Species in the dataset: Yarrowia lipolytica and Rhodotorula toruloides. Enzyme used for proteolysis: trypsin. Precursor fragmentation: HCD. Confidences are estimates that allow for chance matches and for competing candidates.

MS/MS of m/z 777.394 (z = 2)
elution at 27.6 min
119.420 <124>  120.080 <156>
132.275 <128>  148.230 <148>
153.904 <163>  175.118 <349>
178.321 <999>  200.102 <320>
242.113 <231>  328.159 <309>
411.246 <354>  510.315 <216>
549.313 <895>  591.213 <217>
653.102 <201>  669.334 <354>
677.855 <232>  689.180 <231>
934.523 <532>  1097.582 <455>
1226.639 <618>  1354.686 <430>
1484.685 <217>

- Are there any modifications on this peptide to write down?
  The answer is no.

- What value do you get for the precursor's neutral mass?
  Subtract 1.00728 from the m/z and multiply the result by 2: 1552.773 Da.

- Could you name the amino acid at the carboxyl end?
  Arginine (R).

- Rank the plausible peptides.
  AQQEYSSHLVHVR
Estimated probability: 0.99

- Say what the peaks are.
  175.118 is y1, 411.246 is y3, 510.315 is y4, 934.523 is y8, 1097.582 is y9, 1226.639 is y10, 1354.686 is y11, 677.855 is y11^2+, 200.102 is b2, 328.159 is b3, 669.334 is y11-NH3^2+